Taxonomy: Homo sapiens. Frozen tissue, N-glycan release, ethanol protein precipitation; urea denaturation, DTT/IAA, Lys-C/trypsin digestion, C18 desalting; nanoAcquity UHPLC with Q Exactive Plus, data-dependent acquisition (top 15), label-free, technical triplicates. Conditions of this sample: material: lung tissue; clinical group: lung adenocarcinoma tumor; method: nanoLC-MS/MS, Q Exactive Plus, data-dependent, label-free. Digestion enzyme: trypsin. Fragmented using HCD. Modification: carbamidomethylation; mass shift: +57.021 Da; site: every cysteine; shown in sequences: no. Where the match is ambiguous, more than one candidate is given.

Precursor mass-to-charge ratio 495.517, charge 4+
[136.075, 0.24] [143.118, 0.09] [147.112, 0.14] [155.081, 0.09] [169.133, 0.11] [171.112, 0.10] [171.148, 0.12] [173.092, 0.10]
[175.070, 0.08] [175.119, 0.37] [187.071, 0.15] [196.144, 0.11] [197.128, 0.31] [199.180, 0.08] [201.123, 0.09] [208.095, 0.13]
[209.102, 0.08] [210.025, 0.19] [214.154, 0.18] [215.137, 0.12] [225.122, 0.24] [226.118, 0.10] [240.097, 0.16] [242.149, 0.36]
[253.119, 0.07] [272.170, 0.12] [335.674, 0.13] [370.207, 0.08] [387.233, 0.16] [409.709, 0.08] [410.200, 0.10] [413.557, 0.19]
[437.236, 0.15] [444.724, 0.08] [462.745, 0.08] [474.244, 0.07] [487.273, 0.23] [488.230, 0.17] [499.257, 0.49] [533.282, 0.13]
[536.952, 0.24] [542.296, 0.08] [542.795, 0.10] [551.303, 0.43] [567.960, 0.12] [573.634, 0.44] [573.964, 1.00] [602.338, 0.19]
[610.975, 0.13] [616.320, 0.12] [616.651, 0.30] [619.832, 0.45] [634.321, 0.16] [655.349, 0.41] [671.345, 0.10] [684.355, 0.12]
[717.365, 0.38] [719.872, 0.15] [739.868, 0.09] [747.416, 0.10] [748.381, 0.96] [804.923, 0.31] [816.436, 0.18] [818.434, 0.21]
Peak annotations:
143.118: internal LG-CO
171.112: internal LG
175.119: y1
187.071: internal GE
209.102: internal AH
214.154: a2
225.122: b2-NH3
242.149: b2
370.207: b3
387.233: y6++
413.557: y10+++
437.236: y11+++
487.273: y8++
499.257: y13+++
536.952: y14+++
542.296: y9-H2O++
542.795: y9-NH3++
551.303: y9++
619.832: y10++
655.349: y11++
719.872: y12++
739.868: y13-NH3++
748.381: y13++
804.923: y14++
Ranking:
- LQQLGEAHQAETEVLRR isolated at M+1: 90%
Formula: C83H140N28O28; Backbone bonds with an ion: 10 of 16; Precursor neutral mass: 1978.039 Da (M+1 peak)